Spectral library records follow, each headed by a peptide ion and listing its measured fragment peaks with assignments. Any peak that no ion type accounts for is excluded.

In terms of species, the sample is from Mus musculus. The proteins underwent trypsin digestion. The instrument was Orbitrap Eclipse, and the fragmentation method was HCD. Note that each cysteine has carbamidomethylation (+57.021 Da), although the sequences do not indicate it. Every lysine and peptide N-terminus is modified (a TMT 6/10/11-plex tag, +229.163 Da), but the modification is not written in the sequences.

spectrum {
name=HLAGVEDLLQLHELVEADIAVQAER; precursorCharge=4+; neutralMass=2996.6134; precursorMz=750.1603
110.071 -> I=1000 imm(H)
158.092 -> I=42 y1-NH3
175.119 -> I=218 y1
201.123 -> I=97 int VE-CO
223.155 -> I=47 int LH-CO
228.134 -> I=52 int VQ
229.118 -> I=82 int VE
230.170 -> I=331 intact tag
242.150 -> I=40 int LQ
251.150 -> I=76 int LH
267.109 -> I=109 int HE
287.135 -> I=41 y2-NH3
299.171 -> I=81 int AVQ
300.156 -> I=46 int VEA
304.161 -> I=51 y2
304.690 -> I=145 b4^2
339.234 -> I=48 a1
354.224 -> I=65 b5^2
358.172 -> I=55 y3-NH3
362.182 -> I=66 int LHE-H2O
367.229 -> I=347 b1
375.199 -> I=190 y3
380.193 -> I=137 int LHE
418.745 -> I=53 b6^2
476.259 -> I=500 b7^2
480.313 -> I=194 b2
485.247 -> I=71 y4-H2O
486.231 -> I=98 y4-NH3
503.258 -> I=385 y4
508.251 -> I=42 int QLHE
532.801 -> I=222 b8^2
551.350 -> I=195 b3
589.343 -> I=88 b9^2
602.326 -> I=517 y5
608.372 -> I=301 b4
653.372 -> I=150 b10^2
673.363 -> I=753 y6
679.446 -> I=41 a5
707.441 -> I=137 b5
709.914 -> I=82 b11^2
778.444 -> I=173 b12^2
786.447 -> I=220 y7
836.483 -> I=58 b6
842.965 -> I=539 b13^2
899.507 -> I=325 b14^2
901.474 -> I=156 y8
949.041 -> I=134 b15^2
951.510 -> I=329 b7
972.511 -> I=135 y9
1013.562 -> I=107 b16^2
1064.593 -> I=162 b8
1101.554 -> I=112 y10
1106.594 -> I=215 b18^2
1177.678 -> I=145 b9
1200.622 -> I=51 y11
1305.736 -> I=221 b10
1313.706 -> I=46 y12
1418.820 -> I=201 b11
1442.748 -> I=53 y13
}
Estimated confidence: firm

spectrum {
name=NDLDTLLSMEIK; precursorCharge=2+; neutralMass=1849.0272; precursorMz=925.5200
230.170 -> I=1000 intact tag
316.218 -> I=54 a1
344.213 -> I=119 b1
376.276 -> I=586 y1
459.240 -> I=351 b2
489.360 -> I=134 y2
572.324 -> I=82 b3
618.402 -> I=60 y3
687.351 -> I=354 b4
749.442 -> I=54 y4
788.399 -> I=179 b5
836.474 -> I=99 y5
873.487 -> I=31 a6
883.472 -> I=81 b6-H2O
901.482 -> I=204 b6
949.562 -> I=76 y6
1014.565 -> I=75 b7
1062.639 -> I=34 y7
1083.589 -> I=36 b8-H2O
1163.692 -> I=34 y8
1361.681 -> I=92 b10
}
Estimated confidence: firm

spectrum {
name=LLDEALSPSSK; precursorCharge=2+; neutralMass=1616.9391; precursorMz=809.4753
230.170 -> I=1000 intact tag
315.259 -> I=133 a1
316.114 -> I=20 int DEA
343.254 -> I=177 b1
376.276 -> I=248 y1
429.198 -> I=17 int LDEA
456.339 -> I=62 b2
463.308 -> I=56 y2
550.340 -> I=26 y3
571.366 -> I=229 b3
629.384 -> I=18 y4-H2O
647.393 -> I=236 y4
672.414 -> I=52 a4
700.409 -> I=167 b4
734.425 -> I=134 y5
743.451 -> I=35 a5
771.445 -> I=173 b5
847.509 -> I=42 y6
856.534 -> I=30 a6
884.529 -> I=91 b6
918.547 -> I=32 y7
943.566 -> I=24 a7
953.551 -> I=25 b7-H2O
971.561 -> I=73 b7
1047.588 -> I=37 y8
1162.616 -> I=29 y9
1275.702 -> I=32 y10
}
Estimated confidence: firm

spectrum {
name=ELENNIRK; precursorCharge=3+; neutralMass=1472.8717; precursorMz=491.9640
230.170 -> I=1000 intact tag
323.234 -> I=20 y3^2
331.217 -> I=135 a1
359.212 -> I=345 b1
371.742 -> I=27 y4-NH3^2
376.275 -> I=520 y1
428.763 -> I=30 y5-NH3^2
437.276 -> I=125 y5^2
444.301 -> I=70 a2
454.285 -> I=27 b2-H2O
472.296 -> I=310 b2
501.798 -> I=27 y6^2
515.349 -> I=241 y2-NH3
549.808 -> I=31 b7^2
558.339 -> I=132 y7^2
573.344 -> I=93 a3
601.338 -> I=357 b3
628.433 -> I=78 y3-NH3
687.386 -> I=47 a4
715.381 -> I=266 b4
742.477 -> I=26 y4-NH3
801.429 -> I=70 a5
812.397 -> I=60 b5-NH3
829.423 -> I=207 b5
856.517 -> I=48 y5-NH3
942.506 -> I=25 b6
985.560 -> I=25 y6-NH3
}
Estimated confidence: firm

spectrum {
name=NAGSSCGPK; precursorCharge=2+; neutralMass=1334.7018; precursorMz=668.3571
133.043 -> I=13 imm(C(cam))
155.081 -> I=13 int GP
230.170 -> I=1000 intact tag
316.218 -> I=141 a1
344.213 -> I=386 b1
376.276 -> I=137 y1
387.255 -> I=130 a2
415.250 -> I=154 b2
444.276 -> I=12 a3
472.272 -> I=146 b3
473.328 -> I=243 y2
512.339 -> I=12 y3-H2O
530.350 -> I=226 y3
531.309 -> I=80 a4
541.294 -> I=18 b4-H2O
559.304 -> I=135 b4
618.341 -> I=68 a5
628.325 -> I=30 b5-H2O
646.335 -> I=97 b5
659.354 -> I=25 p-H2O^2
659.846 -> I=54 p-NH3^2
673.355 -> I=13 y4-NH3
690.381 -> I=127 y4
777.412 -> I=108 y5
778.371 -> I=138 a6
788.355 -> I=26 b6-H2O
806.366 -> I=109 b6
835.389 -> I=34 a7
863.387 -> I=124 b7
864.444 -> I=68 y6
921.465 -> I=149 y7
974.491 -> I=13 y8-H2O
992.503 -> I=135 y8
}
Estimated confidence: firm